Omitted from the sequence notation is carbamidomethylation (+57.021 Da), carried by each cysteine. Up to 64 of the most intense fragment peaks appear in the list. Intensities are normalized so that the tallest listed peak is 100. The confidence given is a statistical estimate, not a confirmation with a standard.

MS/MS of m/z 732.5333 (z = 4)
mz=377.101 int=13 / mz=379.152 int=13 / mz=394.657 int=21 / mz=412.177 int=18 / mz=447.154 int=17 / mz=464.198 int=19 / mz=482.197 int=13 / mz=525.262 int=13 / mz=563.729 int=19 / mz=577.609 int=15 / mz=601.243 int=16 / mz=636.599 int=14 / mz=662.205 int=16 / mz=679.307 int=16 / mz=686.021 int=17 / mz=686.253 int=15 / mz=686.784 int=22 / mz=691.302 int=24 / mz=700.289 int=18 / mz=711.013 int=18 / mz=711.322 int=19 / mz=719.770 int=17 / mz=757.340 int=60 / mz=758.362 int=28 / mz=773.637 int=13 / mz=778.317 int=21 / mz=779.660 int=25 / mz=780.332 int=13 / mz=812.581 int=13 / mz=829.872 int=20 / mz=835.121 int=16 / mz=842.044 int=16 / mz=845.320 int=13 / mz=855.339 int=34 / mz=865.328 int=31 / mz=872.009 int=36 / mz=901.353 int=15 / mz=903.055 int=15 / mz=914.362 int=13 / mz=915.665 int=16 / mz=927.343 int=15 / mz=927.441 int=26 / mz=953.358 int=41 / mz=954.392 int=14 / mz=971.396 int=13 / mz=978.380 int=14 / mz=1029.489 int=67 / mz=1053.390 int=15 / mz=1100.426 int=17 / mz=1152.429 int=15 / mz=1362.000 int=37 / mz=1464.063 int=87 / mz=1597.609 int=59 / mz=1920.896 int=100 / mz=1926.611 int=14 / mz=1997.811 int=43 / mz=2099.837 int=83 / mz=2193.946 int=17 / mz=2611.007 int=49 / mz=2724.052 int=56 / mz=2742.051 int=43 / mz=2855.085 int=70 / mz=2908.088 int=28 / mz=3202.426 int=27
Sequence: ADECDTHTGACLGCRDYTGGEHCER [90%]
Mods: only the fixed ones; Mass error: -2.8 ppm; Explained intensity: 17%; Bond coverage: 5 of 24; Neutral mass: 2926.104 Da; Order not shown by the fragments: A1-D2, E3-D5, T6-H7, G9-H22, C23-R25
Annotation: 464.198 -> y_3; 1997.811 -> y_17; 700.289 -> y_18^3; 779.660 -> y_20^3; 914.362 -> y_23^3; 686.021 -> y_23^4; 2724.052 -> y_23-NH3; 901.353 -> b_16-H2O^2; 1464.063 -> precursor^2

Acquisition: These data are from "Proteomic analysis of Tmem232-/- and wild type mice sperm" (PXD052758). The sample was taken from Mus musculus. Sample conditions: material: sperm from caudal epididymis; time: 8 weeks old; multiplexed genotypes: Tmem232 knockout and wild type. The peptides result from digestion with trypsin. The experiment used timsTOF Pro as its mass spectrometer. The software merged each recognised isotope cluster into one peak at charge 1.